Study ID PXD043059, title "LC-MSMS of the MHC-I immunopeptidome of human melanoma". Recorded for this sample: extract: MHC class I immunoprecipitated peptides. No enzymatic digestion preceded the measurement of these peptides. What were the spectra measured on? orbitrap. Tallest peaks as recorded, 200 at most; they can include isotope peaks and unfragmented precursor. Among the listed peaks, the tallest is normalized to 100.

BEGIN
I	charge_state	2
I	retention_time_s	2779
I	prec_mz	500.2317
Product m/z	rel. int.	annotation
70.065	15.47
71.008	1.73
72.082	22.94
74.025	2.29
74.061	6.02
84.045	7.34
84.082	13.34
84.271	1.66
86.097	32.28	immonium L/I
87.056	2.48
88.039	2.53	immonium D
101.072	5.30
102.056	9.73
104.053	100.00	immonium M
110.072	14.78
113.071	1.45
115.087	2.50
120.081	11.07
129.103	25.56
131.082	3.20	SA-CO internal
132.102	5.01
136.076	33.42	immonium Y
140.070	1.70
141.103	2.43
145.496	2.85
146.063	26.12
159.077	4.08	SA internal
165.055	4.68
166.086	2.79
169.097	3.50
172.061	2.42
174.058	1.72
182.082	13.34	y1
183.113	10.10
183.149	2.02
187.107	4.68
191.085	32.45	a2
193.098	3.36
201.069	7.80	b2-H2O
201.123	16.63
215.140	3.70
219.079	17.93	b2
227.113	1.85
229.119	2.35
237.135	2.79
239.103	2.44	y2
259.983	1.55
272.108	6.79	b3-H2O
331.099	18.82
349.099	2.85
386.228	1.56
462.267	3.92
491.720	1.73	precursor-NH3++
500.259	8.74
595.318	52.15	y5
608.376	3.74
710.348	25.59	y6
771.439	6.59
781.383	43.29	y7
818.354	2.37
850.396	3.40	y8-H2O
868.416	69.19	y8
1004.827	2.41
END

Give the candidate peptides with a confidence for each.
MSADSRLGY
How sure: high, 99%

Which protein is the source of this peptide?
RAB11-binding protein RELCH (RELCH, Q9P260), residues 499 to 507.

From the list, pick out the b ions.
b2.

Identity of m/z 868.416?
Peak m/z 868.416 -> y8: the last 8 residues (SADSRLGY), charge 1+.